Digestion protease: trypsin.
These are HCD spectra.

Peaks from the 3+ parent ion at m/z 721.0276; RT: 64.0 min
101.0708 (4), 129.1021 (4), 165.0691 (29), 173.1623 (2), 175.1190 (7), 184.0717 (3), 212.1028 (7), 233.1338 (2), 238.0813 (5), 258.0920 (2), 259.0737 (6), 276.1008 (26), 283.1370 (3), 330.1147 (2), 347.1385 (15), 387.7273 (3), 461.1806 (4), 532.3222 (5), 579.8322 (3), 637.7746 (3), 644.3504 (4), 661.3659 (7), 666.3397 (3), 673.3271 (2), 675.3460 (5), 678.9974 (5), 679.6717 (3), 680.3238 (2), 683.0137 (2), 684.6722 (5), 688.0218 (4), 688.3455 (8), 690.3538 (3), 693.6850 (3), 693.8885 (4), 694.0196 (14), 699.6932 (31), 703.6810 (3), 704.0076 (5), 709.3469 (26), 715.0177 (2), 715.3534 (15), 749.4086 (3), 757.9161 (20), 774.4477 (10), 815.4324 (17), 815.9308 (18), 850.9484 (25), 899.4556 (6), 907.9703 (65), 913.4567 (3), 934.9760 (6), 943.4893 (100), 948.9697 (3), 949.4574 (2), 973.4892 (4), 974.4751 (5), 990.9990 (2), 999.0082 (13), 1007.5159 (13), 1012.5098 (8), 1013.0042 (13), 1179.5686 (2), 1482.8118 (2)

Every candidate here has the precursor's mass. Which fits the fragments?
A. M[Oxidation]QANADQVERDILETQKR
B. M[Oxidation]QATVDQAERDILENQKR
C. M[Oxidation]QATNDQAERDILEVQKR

A = M[Oxidation]QANADQVERDILETQKR. Match counts for b and y ions: 18 for A, 6 for B and 6 for C.

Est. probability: 0.99
Ion assignments: 101.0708: imm. Q; 175.1190: y1; 212.1028: b2-CH4SO; 258.0920: b2-H2O; 259.0737: b2-NH3; 276.1008: b2; 330.1147: b3-NH3; 347.1385: b3; 387.7273: y6(2+); 461.1806: b4; 532.3222: y4; 579.8322: y9(2+); 637.7746: b11(2+); 644.3504: y10(2+); 661.3659: y5; 693.8885: y11(2+); 699.6932: prec-CH4SO(3+); 715.0177: prec-H2O(3+); 715.3534: prec-NH3(3+); 749.4086: y12-NH3(2+); 757.9161: y12(2+); 774.4477: y6; 815.4324: y13(2+); 815.9308: y13(2+)+i; 850.9484: y14(2+); 899.4556: y15-NH3(2+); 907.9703: y15(2+); 934.9760: y16-NH3(2+); 943.4893: y16(2+); 999.0082: y17-NH3(2+); 1007.5159: y17(2+)